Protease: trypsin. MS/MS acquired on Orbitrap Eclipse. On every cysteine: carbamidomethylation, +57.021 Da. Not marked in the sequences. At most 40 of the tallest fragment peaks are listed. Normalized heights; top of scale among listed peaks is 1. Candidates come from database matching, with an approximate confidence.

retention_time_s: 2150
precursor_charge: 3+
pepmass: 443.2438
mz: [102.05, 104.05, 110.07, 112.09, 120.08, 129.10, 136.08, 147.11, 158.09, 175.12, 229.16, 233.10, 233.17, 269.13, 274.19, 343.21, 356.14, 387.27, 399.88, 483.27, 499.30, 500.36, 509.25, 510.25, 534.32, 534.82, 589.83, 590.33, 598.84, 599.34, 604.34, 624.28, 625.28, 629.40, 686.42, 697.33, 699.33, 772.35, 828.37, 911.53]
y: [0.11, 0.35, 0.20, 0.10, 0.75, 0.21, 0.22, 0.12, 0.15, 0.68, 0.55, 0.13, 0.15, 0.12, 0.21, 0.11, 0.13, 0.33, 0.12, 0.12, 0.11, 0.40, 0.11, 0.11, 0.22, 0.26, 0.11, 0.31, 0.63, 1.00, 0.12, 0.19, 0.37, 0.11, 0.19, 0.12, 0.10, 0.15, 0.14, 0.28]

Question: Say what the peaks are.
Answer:
y1 +R: 175.12
y2 +V: 274.19
y3 +L: 387.27
y4 +L: 500.36
y5 +E: 629.40
y6 +G: 686.42
y8 +PQ: 911.53
y9(2+) +R: 534.32
y10(2+) +E: 598.84
b6: 699.33
b7 +E: 828.37
y1-17: 158.09
y10-18(2+): 589.83
y10-17(2+): 590.33
b5-17: 625.28
a2: 233.10
immonium E: 102.05
immonium M: 104.05
immonium R-17: 112.09
y9(2+) M+1: 534.82

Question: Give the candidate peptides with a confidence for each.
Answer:
#1 MERPQGELLVR - confident

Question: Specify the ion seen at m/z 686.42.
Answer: The m/z 686.42 peak is y6, meaning the last 6 residues (GELLVR), charge 1+.

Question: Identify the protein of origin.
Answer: AMP-binding enzyme domain-containing protein (TGME49_310080, A0A125YRV0), residues 566 to 576.

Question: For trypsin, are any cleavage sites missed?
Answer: There are none.

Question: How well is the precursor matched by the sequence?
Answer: A theoretical m/z of 443.2432 puts the error at +1.3 ppm.